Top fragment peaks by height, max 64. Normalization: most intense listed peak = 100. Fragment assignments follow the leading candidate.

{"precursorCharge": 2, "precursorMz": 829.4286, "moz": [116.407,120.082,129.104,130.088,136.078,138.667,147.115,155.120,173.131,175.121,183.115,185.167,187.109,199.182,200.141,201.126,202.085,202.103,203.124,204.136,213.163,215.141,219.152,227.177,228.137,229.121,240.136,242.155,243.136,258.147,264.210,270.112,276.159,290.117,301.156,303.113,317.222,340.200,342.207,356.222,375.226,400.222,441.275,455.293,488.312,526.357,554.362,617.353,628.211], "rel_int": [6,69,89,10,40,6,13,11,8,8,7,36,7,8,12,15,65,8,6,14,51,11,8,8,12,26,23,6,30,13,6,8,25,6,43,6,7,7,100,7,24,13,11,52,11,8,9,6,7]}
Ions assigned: nothing assigned
Peptide: unassigned
Precursor neutral mass: 1656.843 Da

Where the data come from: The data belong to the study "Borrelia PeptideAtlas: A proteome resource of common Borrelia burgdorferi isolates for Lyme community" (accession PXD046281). The sample comes from Borreliella burgdorferi. Sample details: strain: B31; time: stationary phase; method: Q Exactive.